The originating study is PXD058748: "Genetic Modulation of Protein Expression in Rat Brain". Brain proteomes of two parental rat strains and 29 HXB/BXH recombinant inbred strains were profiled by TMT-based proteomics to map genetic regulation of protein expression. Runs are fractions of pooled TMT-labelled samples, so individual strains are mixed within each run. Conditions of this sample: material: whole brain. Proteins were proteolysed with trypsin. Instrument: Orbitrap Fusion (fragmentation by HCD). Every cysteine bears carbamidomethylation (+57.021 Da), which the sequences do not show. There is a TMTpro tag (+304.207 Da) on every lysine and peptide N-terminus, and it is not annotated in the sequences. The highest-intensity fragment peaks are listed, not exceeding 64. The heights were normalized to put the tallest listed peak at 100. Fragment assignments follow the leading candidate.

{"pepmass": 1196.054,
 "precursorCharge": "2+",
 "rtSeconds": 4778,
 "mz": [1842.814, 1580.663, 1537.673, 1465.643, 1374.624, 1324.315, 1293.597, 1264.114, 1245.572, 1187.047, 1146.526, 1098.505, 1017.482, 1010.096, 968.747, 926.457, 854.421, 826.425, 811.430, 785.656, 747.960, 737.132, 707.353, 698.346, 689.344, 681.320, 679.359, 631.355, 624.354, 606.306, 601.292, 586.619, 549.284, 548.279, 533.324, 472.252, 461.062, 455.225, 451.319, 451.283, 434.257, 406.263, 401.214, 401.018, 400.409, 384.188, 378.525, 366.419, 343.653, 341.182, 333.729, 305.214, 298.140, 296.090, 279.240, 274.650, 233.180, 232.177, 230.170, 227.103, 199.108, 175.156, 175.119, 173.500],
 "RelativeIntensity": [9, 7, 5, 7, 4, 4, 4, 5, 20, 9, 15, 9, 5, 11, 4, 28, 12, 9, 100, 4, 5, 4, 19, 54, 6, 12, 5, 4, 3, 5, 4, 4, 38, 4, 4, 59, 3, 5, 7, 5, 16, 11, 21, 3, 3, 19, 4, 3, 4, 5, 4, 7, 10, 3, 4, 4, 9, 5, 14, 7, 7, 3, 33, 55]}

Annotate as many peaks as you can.
ion	m/z
y1	175.12
y3	401.21
y4	472.25
y5	601.29
y6	698.35
y7	811.43
y8	926.46
y10	1098.51
y11	1245.57
y12	1374.62
y13	1537.67
y16	1842.81
b1	434.26
b2	549.28
b3	606.31
b4	707.35
b5	854.42
b6	1017.48
b7	1146.53
b8	1293.60
b10	1465.64
b11	1580.66
y3-NH3	384.19
y4-NH3	455.23
y6-NH3	681.32
b4-H2O	689.34
a1	406.26
a4	679.36
a5	826.43
parent-H2O++	1187.05
internal PE-CO	199.11
internal PE	227.10
internal PEA	298.14
whole tag	305.21

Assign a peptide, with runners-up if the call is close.
EDGTFYEFGDDIPEAPER
How sure: firm
Competing matches: none

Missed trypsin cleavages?
No missed cleavages.

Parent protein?
Asparagine--tRNA ligase, cytoplasmic (Nars1, F1LPV0), residues 419 to 436; the same sequence is also encoded elsewhere (other genes: 1).

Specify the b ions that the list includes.
b1, b2, b3, b4, b5, b6, b7, b8, b10 and b11.

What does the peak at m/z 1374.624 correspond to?
The m/z 1374.624 peak is y12, meaning the last 12 residues (EFGDDIPEAPER), charge 1+.